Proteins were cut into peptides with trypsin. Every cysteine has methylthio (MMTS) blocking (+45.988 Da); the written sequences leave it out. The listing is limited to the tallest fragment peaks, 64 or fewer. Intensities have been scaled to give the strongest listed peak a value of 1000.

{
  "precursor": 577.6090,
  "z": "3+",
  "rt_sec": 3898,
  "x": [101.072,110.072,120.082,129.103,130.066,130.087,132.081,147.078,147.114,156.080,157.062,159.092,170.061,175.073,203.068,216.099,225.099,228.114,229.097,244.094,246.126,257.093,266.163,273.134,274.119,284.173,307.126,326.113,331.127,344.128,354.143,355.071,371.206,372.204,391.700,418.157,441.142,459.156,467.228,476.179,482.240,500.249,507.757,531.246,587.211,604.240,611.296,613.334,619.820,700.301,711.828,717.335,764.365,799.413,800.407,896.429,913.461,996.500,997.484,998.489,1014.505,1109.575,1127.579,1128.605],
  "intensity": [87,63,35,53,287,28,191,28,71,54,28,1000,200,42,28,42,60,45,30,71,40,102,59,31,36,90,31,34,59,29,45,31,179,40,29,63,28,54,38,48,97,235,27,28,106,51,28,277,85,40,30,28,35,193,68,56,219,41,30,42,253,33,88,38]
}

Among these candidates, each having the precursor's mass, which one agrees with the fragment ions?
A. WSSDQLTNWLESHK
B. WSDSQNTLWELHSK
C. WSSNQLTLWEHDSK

WSSDQLTNWLESHK, labeled A.

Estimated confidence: firm, 99%
Assignments:
m/z 101.072: immonium Q
m/z 110.072: immonium H
m/z 129.103: y(1)-H2O
m/z 130.087: y(1)-NH3
m/z 147.078: internal SS-CO
m/z 147.114: y(1)
m/z 157.062: internal SS-H2O
m/z 159.092: immonium W
m/z 175.073: internal SS
m/z 203.068: internal SD
m/z 216.099: internal TN
m/z 225.099: internal SH
m/z 244.094: internal DQ
m/z 246.126: a(2)
m/z 266.163: y(2)-H2O
m/z 274.119: b(2)
m/z 284.173: y(2)
m/z 331.127: internal SDQ
m/z 354.143: internal ESH
m/z 371.206: y(3)
m/z 391.700: y(6)-NH3++
m/z 418.157: internal SSDQ
m/z 467.228: internal LESH
m/z 476.179: b(4)
m/z 482.240: y(4)-H2O
m/z 500.249: y(4)
m/z 507.757: y(8)++
m/z 587.211: b(5)-NH3
m/z 604.240: b(5)
m/z 613.334: y(5)
m/z 619.820: y(10)-NH3++
m/z 700.301: b(6)-NH3
m/z 764.365: y(13)-NH3++
m/z 799.413: y(6)
m/z 896.429: y(7)-NH3
m/z 913.461: y(7)
m/z 996.500: y(8)-H2O
m/z 997.484: y(8)-NH3
m/z 1014.505: y(8)
m/z 1109.575: y(9)-H2O